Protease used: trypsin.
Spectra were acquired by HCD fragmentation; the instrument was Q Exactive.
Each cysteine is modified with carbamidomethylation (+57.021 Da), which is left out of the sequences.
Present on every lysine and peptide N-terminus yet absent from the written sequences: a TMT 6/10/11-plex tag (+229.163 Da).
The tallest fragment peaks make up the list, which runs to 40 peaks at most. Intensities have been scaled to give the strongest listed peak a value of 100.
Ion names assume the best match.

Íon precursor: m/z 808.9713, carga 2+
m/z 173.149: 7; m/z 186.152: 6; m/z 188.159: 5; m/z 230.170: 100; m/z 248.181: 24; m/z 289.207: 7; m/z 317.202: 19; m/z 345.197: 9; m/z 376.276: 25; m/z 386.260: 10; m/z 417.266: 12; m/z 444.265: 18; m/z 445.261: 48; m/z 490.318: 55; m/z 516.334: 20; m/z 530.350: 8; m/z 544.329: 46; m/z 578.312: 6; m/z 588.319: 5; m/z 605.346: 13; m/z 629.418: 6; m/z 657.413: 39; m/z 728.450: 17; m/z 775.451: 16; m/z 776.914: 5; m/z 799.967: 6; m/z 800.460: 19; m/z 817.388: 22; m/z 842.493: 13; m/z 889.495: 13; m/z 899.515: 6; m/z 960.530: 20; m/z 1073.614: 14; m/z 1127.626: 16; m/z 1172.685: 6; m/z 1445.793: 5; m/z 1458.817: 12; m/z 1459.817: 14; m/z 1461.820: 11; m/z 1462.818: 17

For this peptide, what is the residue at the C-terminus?
K, that is, lysine.

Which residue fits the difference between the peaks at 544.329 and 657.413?
Measured gap 113.084 versus residue mass 113.084: a match to leucine or isoleucine (L/I).

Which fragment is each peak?
376.276  y1
490.318  y2
605.346  y3
775.451  y5
889.495  y6
960.530  y7
1073.614  y8
1172.685  y9
317.202  b1
445.261  b2
544.329  b3
657.413  b4
728.450  b5
842.493  b6
899.515  b7
1127.626  b9
588.319  y3-NH3
289.207  a1
417.266  a2
516.334  a3
629.418  a4
799.967  prec-H2O++
800.460  prec-NH3++
230.170  tag ion

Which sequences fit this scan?
* SQVLANGLDNK (0.99)